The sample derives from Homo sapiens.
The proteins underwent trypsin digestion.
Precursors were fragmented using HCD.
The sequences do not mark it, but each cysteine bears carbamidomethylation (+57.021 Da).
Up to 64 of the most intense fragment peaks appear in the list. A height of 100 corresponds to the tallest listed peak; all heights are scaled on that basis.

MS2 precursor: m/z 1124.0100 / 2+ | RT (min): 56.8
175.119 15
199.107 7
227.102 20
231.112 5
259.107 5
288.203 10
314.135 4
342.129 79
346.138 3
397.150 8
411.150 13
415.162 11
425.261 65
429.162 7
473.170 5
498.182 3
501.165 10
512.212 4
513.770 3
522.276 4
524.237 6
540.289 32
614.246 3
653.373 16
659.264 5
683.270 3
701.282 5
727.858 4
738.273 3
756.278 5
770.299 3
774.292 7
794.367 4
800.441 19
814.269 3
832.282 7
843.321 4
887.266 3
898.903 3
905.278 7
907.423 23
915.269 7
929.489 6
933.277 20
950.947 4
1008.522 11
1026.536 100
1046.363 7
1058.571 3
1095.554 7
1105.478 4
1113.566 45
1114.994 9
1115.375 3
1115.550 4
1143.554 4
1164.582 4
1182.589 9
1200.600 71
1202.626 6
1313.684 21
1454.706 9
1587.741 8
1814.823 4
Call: (pyro)-QFSSPEDCLSSPEFLDHIR (0.99)
Mods: cyclisation to pyroglutamate on the N-terminus
Molecular formula: C98H143N25O34S
Theoretical neutral mass: 2245.9950 Da
Matched intensity: 75%
From protein: Neuroglobin (NGB, Q9NPG2)
Protein's organism: Homo sapiens
Precursor neutral mass: 2246.005 Da
Fragment assignments:
175.119 15 y1
199.107 7 internal PE-CO
227.102 20 internal PE
231.112 5 a2
259.107 5 b2
288.203 10 y2
314.135 4 internal SPE
342.129 79 internal PED
346.138 3 b3
397.150 8 ?
411.150 13 ?
415.162 11 b4-H2O
425.261 65 y3
429.162 7 internal SPED
473.170 5 ?
498.182 3 ?
501.165 10 ?
512.212 4 b5-H2O
513.770 3 ?
522.276 4 y4-H2O
524.237 6 ?
540.289 32 y4
614.246 3 ?
653.373 16 y5
659.264 5 b6
683.270 3 ?
701.282 5 ?
727.858 4 ?
738.273 3 ?
756.278 5 b7-H2O
770.299 3 ?
774.292 7 b7
794.367 4 ?
800.441 19 y6
814.269 3 ?
832.282 7 ?
843.321 4 ?
887.266 3 ?
898.903 3 ?
905.278 7 ?
907.423 23 ?
915.269 7 ?
929.489 6 y7
933.277 20 ?
950.947 4 ?
1008.522 11 y8-H2O
1026.536 100 y8
1046.363 7 ?
1058.571 3 ?
1095.554 7 y9-H2O
1105.478 4 ?
1113.566 45 y9
1114.994 9 precursor-H2O++
1115.375 3 ?
1115.550 4 ?
1143.554 4 ?
1164.582 4 ?
1182.589 9 y10-H2O
1200.600 71 y10
1202.626 6 ?
1313.684 21 y11
1454.706 9 ?
1587.741 8 ?
1814.823 4 y15